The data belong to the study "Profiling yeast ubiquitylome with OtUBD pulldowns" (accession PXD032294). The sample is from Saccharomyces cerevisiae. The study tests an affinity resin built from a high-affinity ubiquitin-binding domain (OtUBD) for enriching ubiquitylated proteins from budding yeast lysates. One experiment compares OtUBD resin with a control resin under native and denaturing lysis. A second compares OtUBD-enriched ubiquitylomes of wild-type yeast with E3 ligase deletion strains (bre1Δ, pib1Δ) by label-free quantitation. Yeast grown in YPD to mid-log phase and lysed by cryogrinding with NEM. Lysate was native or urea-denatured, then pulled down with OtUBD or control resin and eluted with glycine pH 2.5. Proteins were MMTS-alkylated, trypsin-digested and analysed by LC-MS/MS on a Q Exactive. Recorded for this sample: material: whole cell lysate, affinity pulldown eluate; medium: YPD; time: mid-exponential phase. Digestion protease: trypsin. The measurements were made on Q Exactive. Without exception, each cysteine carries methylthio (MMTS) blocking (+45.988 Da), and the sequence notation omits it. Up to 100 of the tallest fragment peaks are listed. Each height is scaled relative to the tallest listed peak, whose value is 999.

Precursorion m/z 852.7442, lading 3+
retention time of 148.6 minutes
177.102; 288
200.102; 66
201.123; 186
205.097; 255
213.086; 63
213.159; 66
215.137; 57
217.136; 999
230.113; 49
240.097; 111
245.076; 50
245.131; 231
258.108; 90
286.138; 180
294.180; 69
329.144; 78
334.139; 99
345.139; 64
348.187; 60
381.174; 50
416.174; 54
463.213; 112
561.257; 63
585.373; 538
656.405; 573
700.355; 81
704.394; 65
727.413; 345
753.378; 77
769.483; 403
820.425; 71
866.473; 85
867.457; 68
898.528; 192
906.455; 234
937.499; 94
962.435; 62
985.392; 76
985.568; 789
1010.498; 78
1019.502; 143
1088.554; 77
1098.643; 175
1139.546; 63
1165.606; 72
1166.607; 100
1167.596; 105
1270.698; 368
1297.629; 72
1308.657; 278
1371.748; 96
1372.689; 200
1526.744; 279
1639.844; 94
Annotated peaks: 348.187: y3 +SNK | 463.213: y4 +D | 704.394: y6 +KI | 906.455: y8 +SD | 1166.607: y10 +FL | 1297.629: y11 +M | 1526.744: y13 +TQ | 1639.844: y14 +I | 820.425: y14++ | 245.131: b2 +MI | 1019.502: y18-NH3++ | 1139.546: b20-H2O++ | 217.136: a2 | 329.144: int(EQA) | 345.139: int(SEQ) | 416.174: int(EQAS)
Peptide matches:
1) MIEQASEQITQMFLSDKIDSNK (90%)
Chemical formula: C108H178N28O39S2
Share of listed intensity explained: 29%
Bond coverage: 9 of 21
Precursor neutral mass: 2555.211 Da